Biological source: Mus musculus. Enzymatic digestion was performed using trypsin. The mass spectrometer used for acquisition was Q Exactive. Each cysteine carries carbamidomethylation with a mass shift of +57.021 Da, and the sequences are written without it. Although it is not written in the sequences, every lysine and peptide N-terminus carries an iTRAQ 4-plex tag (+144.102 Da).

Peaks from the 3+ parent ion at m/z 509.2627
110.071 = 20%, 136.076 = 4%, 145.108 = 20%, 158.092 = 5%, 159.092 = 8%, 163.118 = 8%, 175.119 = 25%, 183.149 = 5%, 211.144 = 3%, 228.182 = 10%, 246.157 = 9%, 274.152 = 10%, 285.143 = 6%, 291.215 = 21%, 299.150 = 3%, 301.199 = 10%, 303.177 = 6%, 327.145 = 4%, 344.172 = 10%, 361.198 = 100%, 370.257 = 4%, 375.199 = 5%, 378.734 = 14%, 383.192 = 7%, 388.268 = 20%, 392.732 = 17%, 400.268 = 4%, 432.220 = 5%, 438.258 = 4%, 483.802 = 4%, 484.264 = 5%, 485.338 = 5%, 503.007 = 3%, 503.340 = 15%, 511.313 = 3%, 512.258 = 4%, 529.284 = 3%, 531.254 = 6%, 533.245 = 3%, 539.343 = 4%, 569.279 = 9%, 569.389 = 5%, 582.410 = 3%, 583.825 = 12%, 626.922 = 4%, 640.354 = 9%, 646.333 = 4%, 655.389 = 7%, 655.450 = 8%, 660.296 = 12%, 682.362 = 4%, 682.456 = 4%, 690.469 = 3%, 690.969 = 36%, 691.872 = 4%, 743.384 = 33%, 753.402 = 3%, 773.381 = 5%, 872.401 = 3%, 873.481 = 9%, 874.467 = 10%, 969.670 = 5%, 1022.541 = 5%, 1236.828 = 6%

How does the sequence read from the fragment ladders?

Precursor record: m/z 509.2627 | charge 3+ | neutral mass 1524.766 Da.

Stepping through the y ions from the C-terminus, beginning from water plus a proton (19.018):
y1 175.119: +156.101 = R
y2 303.177: +128.058 = Q
y3 432.220: +129.043 = E
y4 569.279: +137.059 = H
y5 682.362: +113.083 = L/I
y6 753.402: +71.040 = A
Delta mass, final y ion to intact peptide (MH+): 772.37 = an unresolved gap

For the b series, read from the N-terminus and start from a proton (1.007):
b1 274.152: +273.145 = E with the terminal +144.10
b3 531.254: +257.102 = a gap (could be A + W, or C(+57.02) + P, or E + Q, in either order)
b4 660.296: +129.042 = E
b5 773.381: +113.085 = L/I

These singly charged ions give only part of the sequence: E<257.102>ELALHEQR. L = Leu or Ile.

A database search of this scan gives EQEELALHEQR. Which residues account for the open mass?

QE accounts for the 257.102 gap (calc. 257.101).
The whole peptide comes to 1524.765 Da, against 1524.766 measured.

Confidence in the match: 0.99
Identified fragments: 110.071 Imm-H, 145.108 intact tag, 158.092 y1-NH3, 175.119 y1, 246.157 a1, 274.152 b1, 285.143 y4++, 303.177 y2, 432.220 y3, 531.254 b3, 569.279 y4, 660.296 b4, 682.362 y5, 753.402 y6, 773.381 b5